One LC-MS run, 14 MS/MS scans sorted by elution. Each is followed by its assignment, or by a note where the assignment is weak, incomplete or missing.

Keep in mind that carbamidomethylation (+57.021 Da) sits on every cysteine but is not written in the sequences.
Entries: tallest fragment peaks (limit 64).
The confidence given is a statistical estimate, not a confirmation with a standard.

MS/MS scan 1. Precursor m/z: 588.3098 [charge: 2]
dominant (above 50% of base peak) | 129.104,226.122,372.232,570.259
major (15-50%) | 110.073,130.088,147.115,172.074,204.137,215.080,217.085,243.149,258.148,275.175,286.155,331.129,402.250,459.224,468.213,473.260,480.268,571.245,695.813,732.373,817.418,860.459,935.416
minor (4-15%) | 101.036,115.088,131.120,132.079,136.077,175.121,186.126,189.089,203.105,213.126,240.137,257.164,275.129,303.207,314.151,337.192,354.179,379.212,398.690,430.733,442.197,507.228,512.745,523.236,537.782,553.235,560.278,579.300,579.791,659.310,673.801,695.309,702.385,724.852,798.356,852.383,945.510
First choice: TDVKDNVEQK 0.99
Protein match: MapZ extracellular domain-containing protein (RAK27_18605, A0AAW9KBY0)
Position in protein: 64-73
Measured neutral mass: 1174.605 Da
Marked peaks: 129.104 is y1-H2O, 130.088 is y1-NH3, 147.115 is y1, 189.089 is a2, 217.085 is b2, 257.164 is y2-H2O, 258.148 is y2-NH3, 275.175 is y2, 430.733 is y7++, 480.268 is y8++, 537.782 is y9++, 579.300 is prec-H2O++, 579.791 is prec-NH3++, 860.459 is y7

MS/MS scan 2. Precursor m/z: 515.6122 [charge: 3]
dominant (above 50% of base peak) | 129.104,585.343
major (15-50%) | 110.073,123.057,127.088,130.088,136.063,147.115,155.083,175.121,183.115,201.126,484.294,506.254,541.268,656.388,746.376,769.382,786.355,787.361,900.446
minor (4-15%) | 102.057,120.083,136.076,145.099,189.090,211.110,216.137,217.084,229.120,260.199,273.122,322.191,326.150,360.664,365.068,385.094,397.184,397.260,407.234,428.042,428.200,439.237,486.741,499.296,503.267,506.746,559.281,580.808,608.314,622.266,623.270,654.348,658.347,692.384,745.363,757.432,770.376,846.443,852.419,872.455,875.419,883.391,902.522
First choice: EVSKDLDTATSHLK at M+1 0.99
Protein match: Cellulose biosynthesis cyclic di-GMP-binding regulatory protein BcsB (RAK27_11115, A0AAW9K010)
Position in protein: 309-322
Measured neutral mass: 1543.815 Da (M+1 peak)
Marked peaks: 102.057 is a1, 110.073 is imm H, 129.104 is y1-H2O, 130.088 is y1-NH3, 147.115 is y1, 201.126 is a2, 211.110 is b2-H2O, 229.120 is b2, 260.199 is y2, 326.150 is internal TSH, 397.184 is internal ATSH, 397.260 is y3, 439.237 is y12+++, 484.294 is y4, 541.268 is b5-H2O, 559.281 is b5, 585.343 is y5, 654.348 is b6-H2O, 656.388 is y6, 658.347 is y12++, 757.432 is y7, 769.382 is b7-H2O, 770.376 is b7-NH3, 872.455 is y8

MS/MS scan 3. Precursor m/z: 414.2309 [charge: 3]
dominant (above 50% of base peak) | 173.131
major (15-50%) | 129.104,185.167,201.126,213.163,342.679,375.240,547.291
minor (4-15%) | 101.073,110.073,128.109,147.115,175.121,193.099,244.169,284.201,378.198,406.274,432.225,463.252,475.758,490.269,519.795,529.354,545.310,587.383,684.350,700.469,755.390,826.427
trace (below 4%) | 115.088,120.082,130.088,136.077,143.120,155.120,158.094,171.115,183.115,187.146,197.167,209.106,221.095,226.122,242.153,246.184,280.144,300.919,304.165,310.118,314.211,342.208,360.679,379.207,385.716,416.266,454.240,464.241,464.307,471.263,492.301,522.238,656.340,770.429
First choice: NN[+0.9840]KIPQLQER 0.45 or N[+0.9840]NKIPQLQER 0.30 or other 0.25
The site of the modification is ambiguous.
Measured neutral mass: 1239.671 Da
Marked peaks (best match): 101.073 is imm Q, 158.094 is y1-NH3, 175.121 is y1, 304.165 is y2, 385.716 is y6++, 432.225 is y3, 454.240 is b4-NH3, 471.263 is b4, 545.310 is y4, 656.340 is y5-NH3, 770.429 is y6

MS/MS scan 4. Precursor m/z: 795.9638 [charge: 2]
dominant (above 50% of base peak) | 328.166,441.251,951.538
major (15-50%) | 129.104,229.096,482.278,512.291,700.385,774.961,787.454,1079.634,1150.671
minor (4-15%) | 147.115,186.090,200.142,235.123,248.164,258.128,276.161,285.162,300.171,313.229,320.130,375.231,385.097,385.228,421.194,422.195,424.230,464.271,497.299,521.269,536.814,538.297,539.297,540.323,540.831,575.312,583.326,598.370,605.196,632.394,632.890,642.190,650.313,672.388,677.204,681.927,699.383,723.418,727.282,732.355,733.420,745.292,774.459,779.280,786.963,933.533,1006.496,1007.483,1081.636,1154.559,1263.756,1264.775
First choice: [+43.0058]-GQVLAKPGTITPHTK 0.85 or other 0.15
Protein match: Elongation factor Tu (tuf, D1MX06)
Position in protein: 179-193
Measured neutral mass: 1589.913 Da
Marked peaks: 129.104 is y1-H2O, 147.115 is y1, 200.142 is internal AK, 229.096 is b2, 235.123 is internal PH, 248.164 is y2, 300.171 is a3, 313.229 is internal LAK, 328.166 is b3, 385.228 is y3, 441.251 is b4, 464.271 is y4-H2O, 482.278 is y4, 512.291 is b5, 540.323 is y10++, 583.326 is y5, 672.388 is b13++, 786.963 is prec-H2O++, 787.454 is prec-NH3++, 933.533 is y9-H2O, 951.538 is y9, 1079.634 is y10, 1150.671 is y11, 1263.756 is y12

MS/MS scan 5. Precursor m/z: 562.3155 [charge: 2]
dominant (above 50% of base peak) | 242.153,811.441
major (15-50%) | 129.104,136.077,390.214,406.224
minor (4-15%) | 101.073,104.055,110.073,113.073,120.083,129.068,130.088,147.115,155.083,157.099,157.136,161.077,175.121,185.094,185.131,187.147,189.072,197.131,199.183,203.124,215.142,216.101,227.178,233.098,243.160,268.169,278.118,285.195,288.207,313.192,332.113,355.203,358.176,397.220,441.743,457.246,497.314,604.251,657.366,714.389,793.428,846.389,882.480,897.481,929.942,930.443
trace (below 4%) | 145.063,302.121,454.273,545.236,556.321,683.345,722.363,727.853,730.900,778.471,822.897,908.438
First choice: GALAPGTVVGD[-18.0106]GK 0.85 or other 0.15
Protein match: PTS system mannose-specific EIIAB component (RAK27_14615, A0AAW9JTM5)
Position in protein: 151-163
Measured neutral mass: 1122.616 Da
Marked peaks: 101.073 is a2, 129.068 is b2, 129.104 is y1-H2O, 130.088 is y1-NH3, 147.115 is y1, 155.083 is internal PG, 157.099 is internal VG, 157.136 is internal AL-CO, 185.131 is internal AL, 242.153 is b3, 285.195 is a4, 313.192 is b4, 355.203 is internal PGTV, 358.176 is y4, 397.220 is y9-H2O++, 406.224 is y9++, 441.743 is y10++, 454.273 is internal PGTVV, 457.246 is y5, 556.321 is y6, 657.366 is y7, 714.389 is y8, 793.428 is y9-H2O, 811.441 is y9, 882.480 is y10

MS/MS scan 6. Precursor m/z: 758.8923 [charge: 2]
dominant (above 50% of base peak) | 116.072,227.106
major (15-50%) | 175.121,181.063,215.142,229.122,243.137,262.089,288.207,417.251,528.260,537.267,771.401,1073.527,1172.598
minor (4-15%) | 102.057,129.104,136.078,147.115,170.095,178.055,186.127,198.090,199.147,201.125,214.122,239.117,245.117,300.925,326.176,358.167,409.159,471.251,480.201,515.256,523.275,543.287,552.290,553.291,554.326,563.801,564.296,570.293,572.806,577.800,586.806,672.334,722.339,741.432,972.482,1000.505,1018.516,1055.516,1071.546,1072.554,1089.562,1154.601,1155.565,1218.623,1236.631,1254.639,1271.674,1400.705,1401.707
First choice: LEDGKEVSNTVVEP at M+1 0.99
Protein match: ABC transporter substrate-binding protein (RAK27_01035, A0AAW9K1H5)
Position in protein: 368-381
Measured neutral mass: 1515.770 Da (M+1 peak)
Marked peaks: 102.057 is imm E, 116.072 is y1, 186.127 is internal GK, 199.147 is internal VV, 201.125 is internal TV, 215.142 is a2, 227.106 is y2-H2O, 229.122 is internal EV, 243.137 is b2, 245.117 is y2, 326.176 is y3-H2O, 358.167 is b3, 528.260 is b10-H2O++, 537.267 is b10++, 543.287 is b5, 577.800 is b11-H2O++, 586.806 is b11++, 672.334 is b6, 771.401 is b7, 972.482 is b9, 1055.516 is b10-H2O, 1073.527 is b10, 1155.565 is b11-NH3, 1172.598 is b11, 1254.639 is b12-NH3, 1271.674 is b12, 1400.705 is b13, 1401.707 is b13 M+1

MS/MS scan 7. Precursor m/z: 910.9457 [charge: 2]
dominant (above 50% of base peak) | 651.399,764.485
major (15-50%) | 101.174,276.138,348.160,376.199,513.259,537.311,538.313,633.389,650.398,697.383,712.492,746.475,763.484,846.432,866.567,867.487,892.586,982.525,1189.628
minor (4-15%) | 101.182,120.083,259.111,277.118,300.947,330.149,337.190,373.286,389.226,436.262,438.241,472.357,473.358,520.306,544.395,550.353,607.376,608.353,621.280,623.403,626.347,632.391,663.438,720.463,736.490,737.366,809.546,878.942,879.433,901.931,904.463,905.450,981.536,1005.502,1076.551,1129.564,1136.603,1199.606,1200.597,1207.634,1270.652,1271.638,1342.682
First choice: EFAMAAAM[+15.9949]N[+0.9840]GIALHGGSR 0.90
Protein match: Transketolase (tkt, A0AAW9JZU0)
Position in protein: 410-427
Measured neutral mass: 1819.877 Da
Marked peaks: 120.083 is imm F, 259.111 is b2-H2O, 277.118 is b2, 330.149 is b3-H2O, 348.160 is b3, 376.199 is y4, 513.259 is y5, 621.280 is b6, 626.347 is y6, 697.383 is y7, 737.366 is y15++, 867.487 is y9, 878.942 is prec-CH4SO++, 901.931 is prec-H2O++, 982.525 is y10, 1129.564 is y11, 1136.603 is y12-CH4SO, 1200.597 is y12, 1207.634 is y13-CH4SO, 1271.638 is y13, 1342.682 is y14

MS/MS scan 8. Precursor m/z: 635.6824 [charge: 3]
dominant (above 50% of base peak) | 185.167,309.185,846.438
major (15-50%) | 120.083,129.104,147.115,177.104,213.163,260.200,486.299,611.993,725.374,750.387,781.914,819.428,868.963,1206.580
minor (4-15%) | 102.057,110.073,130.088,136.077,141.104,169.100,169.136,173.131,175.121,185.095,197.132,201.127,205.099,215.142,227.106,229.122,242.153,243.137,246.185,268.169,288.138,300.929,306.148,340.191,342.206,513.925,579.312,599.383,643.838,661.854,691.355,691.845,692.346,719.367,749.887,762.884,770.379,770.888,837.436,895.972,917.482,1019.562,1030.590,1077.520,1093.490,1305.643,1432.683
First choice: LVELYERGDTEIPEIK at M+1 0.99
Protein match: Signal recognition particle receptor FtsY (ftsY, A0AAW9JYK7)
Position in protein: 102-117
Measured neutral mass: 1904.025 Da (M+1 peak)
Marked peaks: 102.057 is imm E, 129.104 is y1-H2O, 130.088 is y1-NH3, 136.077 is imm Y, 147.115 is y1, 185.167 is a2, 201.127 is internal VE-CO, 213.163 is b2, 215.142 is internal EL-CO, 227.106 is internal PE, 229.122 is internal VE, 243.137 is internal EL, 260.200 is y2, 340.191 is internal EIP, 342.206 is b3, 486.299 is y4, 579.312 is y10++, 599.383 is y5, 643.838 is y11++, 725.374 is y12++, 749.887 is b13-NH3++, 750.387 is b13-NH3++ M+1, 781.914 is y13++, 837.436 is y14-H2O++, 846.438 is y14++, 895.972 is y15++, 1305.643 is b11

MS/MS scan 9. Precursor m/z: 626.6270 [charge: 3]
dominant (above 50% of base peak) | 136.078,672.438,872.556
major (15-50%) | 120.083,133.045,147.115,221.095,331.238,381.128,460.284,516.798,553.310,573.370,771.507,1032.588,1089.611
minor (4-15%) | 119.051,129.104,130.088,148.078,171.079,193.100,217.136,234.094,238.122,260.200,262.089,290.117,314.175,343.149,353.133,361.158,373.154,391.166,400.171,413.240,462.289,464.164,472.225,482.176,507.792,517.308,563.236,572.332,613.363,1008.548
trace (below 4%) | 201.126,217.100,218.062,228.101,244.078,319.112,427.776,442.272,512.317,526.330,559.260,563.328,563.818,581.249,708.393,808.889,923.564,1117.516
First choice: not identified
Measured neutral mass: 1876.859 Da

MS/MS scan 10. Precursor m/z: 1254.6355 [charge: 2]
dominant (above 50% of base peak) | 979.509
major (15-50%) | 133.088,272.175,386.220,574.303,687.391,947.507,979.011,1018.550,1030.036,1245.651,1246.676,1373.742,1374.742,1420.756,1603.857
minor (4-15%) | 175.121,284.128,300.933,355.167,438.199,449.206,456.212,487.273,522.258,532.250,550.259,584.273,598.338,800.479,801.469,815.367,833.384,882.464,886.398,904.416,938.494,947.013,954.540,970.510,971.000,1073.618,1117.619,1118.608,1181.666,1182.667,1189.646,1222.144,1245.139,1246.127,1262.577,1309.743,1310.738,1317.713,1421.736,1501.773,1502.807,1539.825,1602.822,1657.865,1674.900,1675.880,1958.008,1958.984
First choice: YGLDTPGEATQ[+0.9840]GAGAVAM[+15.9949]LLSTNPR at M+1 0.80 or YGLDTPGEATQGAGAVAM[+15.9949]LLSTNPR at M+2 0.10
Either deamidation, or the instrument picked a heavier isotope.
Protein match: Hydroxymethylglutaryl-CoA synthase (RAK27_11100, A0AAW9K688)
Position in protein: 143-167
Measured neutral mass: 2507.256 Da (M+1 peak)
Marked peaks (best match): 175.121 is y1, 272.175 is y2, 284.128 is internal PGE, 355.167 is internal PGEA, 386.220 is y3, 449.206 is b4, 456.212 is internal PGEAT, 487.273 is y4, 532.250 is b5-H2O, 550.259 is b5, 574.303 is y5, 687.391 is y6, 800.479 is y7, 815.367 is b8-H2O, 833.384 is b8, 886.398 is b9-H2O, 904.416 is b9, 947.507 is y8, 979.509 is y20++, 1018.550 is y9, 1030.036 is y21++, 1117.619 is y10, 1262.577 is b13, 1309.743 is y14-CH4SO, 1310.738 is y14-CH4SO M+1, 1373.742 is y14, 1374.742 is y14 M+1, 1539.825 is y16-CH4SO, 1958.008 is y20

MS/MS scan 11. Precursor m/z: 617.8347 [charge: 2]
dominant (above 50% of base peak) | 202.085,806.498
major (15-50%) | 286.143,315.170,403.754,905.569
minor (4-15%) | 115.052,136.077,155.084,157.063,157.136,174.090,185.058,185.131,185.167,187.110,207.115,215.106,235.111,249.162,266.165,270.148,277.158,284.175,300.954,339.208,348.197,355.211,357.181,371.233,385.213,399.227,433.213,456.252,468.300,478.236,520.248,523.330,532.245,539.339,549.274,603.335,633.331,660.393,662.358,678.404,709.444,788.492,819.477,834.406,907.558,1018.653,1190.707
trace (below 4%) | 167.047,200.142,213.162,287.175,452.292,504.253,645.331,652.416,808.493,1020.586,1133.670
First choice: DVMDLTEGLIK at M+1 0.35 or other 0.65
Measured neutral mass: 1233.655 Da (M+1 peak)
Marked peaks: 187.110 is a2, 215.106 is b2, 660.393 is y6

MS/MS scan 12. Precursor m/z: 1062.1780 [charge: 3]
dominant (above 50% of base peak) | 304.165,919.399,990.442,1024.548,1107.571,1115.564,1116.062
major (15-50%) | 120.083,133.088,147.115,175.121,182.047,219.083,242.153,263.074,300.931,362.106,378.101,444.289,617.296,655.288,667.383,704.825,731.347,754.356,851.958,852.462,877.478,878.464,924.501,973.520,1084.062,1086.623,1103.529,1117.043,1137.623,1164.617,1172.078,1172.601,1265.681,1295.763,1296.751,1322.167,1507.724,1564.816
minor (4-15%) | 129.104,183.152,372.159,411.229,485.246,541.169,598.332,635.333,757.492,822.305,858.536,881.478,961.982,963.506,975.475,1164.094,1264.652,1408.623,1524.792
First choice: DM[+15.9949]DYDSLLPALEAGKVDMVIAGMNPTDER at M+2 0.70 or DMDYDSLLPALEAGKVDM[+15.9949]VIAGMNPTDER at M+2 0.20
The site of the modification is ambiguous.
Protein match: ABC transporter substrate-binding protein/permease (RAK27_05970, A0AAW9K7D5)
Position in protein: 88-116
Measured neutral mass: 3183.512 Da (M+2 peak)
Marked peaks (best match): 175.121 is y1, 242.153 is internal IAG, 263.074 is b2, 304.165 is y2, 378.101 is b3, 411.229 is internal PALE, 541.169 is b4, 617.296 is y5, 731.347 is y6, 919.399 is y8, 990.442 is y9, 1103.529 is y10, 1107.571 is y21++, 1164.094 is y22++

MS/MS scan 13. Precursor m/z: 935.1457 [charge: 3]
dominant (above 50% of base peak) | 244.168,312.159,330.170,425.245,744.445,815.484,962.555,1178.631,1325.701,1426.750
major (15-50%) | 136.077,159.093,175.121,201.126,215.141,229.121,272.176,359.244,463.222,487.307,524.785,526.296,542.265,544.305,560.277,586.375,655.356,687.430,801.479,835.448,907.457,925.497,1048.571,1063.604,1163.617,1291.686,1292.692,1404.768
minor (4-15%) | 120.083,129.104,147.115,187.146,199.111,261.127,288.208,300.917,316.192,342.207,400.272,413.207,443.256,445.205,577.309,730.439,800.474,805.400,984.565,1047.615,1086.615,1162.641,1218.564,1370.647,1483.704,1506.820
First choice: YPLADYALTPDVAIIDPQFVM[+15.9949]SVPK with an aluminium ion in place of three protons (+23.958 Da) (unlocalised) 0.40 or other 0.60
Measured neutral mass: 2802.415 Da
Marked peaks: 120.083 is imm F, 129.104 is y1-H2O, 136.077 is imm Y, 147.115 is y1, 244.168 is y2, 261.127 is b2, 524.785 is y9++, 542.265 is b5-H2O, 560.277 is b5, 577.309 is y5, 907.457 is b8, 984.565 is y9-CH4SO, 1048.571 is y9

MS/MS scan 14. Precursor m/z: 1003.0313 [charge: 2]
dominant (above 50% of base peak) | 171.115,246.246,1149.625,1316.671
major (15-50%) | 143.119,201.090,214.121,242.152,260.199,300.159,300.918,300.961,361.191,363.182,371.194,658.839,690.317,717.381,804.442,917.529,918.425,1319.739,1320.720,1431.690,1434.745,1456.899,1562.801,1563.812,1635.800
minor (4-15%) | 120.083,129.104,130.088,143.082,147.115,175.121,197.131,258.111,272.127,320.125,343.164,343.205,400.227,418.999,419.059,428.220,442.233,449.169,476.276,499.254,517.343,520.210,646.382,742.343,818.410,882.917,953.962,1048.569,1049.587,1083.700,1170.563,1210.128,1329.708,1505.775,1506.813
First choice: AVEAAGADGITMINTLLGMR at M+1 0.99
Protein match: Dihydroorotate dehydrogenase (pyrD, A0AAW9K2G5)
Position in protein: 179-198
Measured neutral mass: 2004.048 Da (M+1 peak)
Marked peaks: 143.119 is a2, 171.115 is b2, 175.121 is y1, 272.127 is internal EAA, 300.159 is b3, 363.182 is y3, 371.194 is b4, 442.233 is b5, 476.276 is y4, 499.254 is b6, 742.343 is b9, 804.442 is y7, 917.529 is y8, 1048.569 is y9, 1149.625 is y10, 1319.739 is y12, 1434.745 is y13, 1505.775 is y14, 1562.801 is y15, 1563.812 is y15 M+1

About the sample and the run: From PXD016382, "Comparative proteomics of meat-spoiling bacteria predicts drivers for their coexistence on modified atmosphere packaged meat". Recorded for this sample: material: bacterial cells; medium: meat simulation medium; time: exponential growth phase. Cleaved with trypsin. Instrument: Q Exactive HF-X; fragmentation: HCD.